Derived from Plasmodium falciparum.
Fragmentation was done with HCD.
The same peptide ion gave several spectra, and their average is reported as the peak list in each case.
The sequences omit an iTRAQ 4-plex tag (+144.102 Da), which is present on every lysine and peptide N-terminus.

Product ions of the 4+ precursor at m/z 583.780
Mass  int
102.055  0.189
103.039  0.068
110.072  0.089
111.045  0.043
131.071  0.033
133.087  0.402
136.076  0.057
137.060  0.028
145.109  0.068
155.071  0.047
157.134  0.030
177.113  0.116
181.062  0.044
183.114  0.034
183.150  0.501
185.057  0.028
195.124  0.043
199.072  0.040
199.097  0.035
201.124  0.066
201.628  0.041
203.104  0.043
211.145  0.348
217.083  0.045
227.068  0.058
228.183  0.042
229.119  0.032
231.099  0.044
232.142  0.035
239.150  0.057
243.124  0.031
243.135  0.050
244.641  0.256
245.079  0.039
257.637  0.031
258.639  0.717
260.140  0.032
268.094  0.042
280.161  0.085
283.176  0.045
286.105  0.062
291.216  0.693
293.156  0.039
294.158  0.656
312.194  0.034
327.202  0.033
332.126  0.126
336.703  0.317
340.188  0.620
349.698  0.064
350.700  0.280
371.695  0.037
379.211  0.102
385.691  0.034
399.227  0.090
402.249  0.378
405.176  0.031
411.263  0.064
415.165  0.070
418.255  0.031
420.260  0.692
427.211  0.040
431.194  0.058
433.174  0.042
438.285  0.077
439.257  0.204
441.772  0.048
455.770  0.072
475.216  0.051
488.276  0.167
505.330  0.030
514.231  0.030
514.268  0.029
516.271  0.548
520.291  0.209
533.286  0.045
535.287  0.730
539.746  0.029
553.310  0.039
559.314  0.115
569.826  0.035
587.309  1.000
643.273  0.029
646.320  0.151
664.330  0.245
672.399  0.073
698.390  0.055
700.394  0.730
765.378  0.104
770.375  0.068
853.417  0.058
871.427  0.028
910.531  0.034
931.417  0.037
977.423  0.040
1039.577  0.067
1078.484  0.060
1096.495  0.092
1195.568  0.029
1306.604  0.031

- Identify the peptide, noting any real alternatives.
  SFHAIPIEVFS[Phospho]DTEDEK [95%]

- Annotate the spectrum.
  b4 587.309, b5 700.394, y3 535.287, b3++ 258.639, y1 291.216, y2 420.260, b4++ 294.158, int(PIE) 340.188, b3 516.271, int(IP-CO) 183.150, y2-H2O 402.249, int(IP) 211.145, b5++ 350.700, y4 664.330, b8++ 520.291, int(PIEV) 439.257, E immonium 102.055, a3 488.276, y4-H2O 646.320, a4 559.314, y5 765.378, b2 379.211, y8-H3PO4 1096.495, b6++ 399.227, H immonium 110.072, a5 672.399, b7++ 455.770, cleaved tag 145.109, b8 1039.577, int(EV-CO) 201.124, int(ED-H2O) 227.068, y7-H3PO4++ 475.216, int(IE) 243.135, int(DT) 217.083, int(TE) 231.099, int(TE-CO) 203.104, y2-H2O++ 201.628, int(DT-H2O) 199.072, int(ED) 245.079, b1 232.142, b9++ 569.826, b7 910.531, int(EV) 229.119, y9-H3PO4 1195.568